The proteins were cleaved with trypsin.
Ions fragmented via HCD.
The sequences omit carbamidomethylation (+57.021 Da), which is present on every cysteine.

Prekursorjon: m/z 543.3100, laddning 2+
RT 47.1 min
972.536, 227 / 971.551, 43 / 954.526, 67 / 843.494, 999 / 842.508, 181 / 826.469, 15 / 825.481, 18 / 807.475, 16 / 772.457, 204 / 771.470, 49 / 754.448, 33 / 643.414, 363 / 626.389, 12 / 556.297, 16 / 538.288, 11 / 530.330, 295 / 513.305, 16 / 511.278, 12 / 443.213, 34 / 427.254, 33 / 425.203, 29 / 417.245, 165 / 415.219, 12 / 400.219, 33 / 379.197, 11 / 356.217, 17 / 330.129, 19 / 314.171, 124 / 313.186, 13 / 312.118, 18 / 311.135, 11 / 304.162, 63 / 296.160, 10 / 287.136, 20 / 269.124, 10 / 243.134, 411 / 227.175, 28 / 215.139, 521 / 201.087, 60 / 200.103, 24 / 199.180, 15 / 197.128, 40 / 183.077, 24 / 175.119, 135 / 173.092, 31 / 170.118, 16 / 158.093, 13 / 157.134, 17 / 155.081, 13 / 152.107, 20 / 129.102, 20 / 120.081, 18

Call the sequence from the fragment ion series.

The precursor appears at m/z 543.3100 with charge 2+; its neutral mass is 1084.605 Da.

y ladder, starting at 19.018 for water plus a proton, read from the C-terminus:
y1 175.119: +156.101 = R
y2 304.162: +129.043 = E
y3 417.245: +113.083 = L/I
y4 530.330: +113.085 = L/I
y5 643.414: +113.084 = L/I
y6 772.457: +129.043 = possibly E
y7 843.494: +71.037 = A
y8 972.536: +129.042 = E
From: last y ion; to: whole peptide (MH+); difference: 113.08 = L/I

b series from the N-terminal end, starting value H+ (1.007):
b2 243.134: +242.127 = a gap that fits E + L/I, or K + N (order open)
b3 314.171: +71.037 = A
b4 443.213: +129.042 = possibly E
b5 556.297: +113.084 = L/I

What the steps support is LEA[129.042]LLLER; they leave the rest open. I and L are not distinguished.

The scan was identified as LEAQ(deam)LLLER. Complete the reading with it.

129.042 = Q(deam) (calculated 129.043)
Calculated mass 1084.613 Da; observed 1084.605 Da.

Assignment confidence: 0.90
Peak annotations:
- 843.49: y7
- 215.14: a2
- 243.13: b2
- 643.41: y5
- 530.33: y4
- 972.54: y8
- 772.46: y6
- 417.25: y3
- 175.12: y1
- 314.17: b3
- 954.53: y8-H2O
- 304.16: y2
- 201.09: int. EA
- 443.21: b4
- 754.45: y6-H2O
- 427.25: int. AQ(deam)LL
- 400.22: y3-NH3
- 173.09: int. EA-CO
- 425.20: b4-H2O
- 227.18: int. LL
- 183.08: int. EA-H2O
- 287.14: y2-NH3
- 330.13: int. EAQ(deam)
- 312.12: int. EAQ(deam)-H2O
- 825.48: y7-H2O
- 356.22: int. Q(deam)LL
- 513.31: y4-NH3
- 556.30: b5
- 826.47: y7-NH3
- 199.18: int. LL-CO
- 158.09: y1-NH3
- 626.39: y5-NH3
- 415.22: a4
- 538.29: b5-H2O
- 296.16: b3-H2O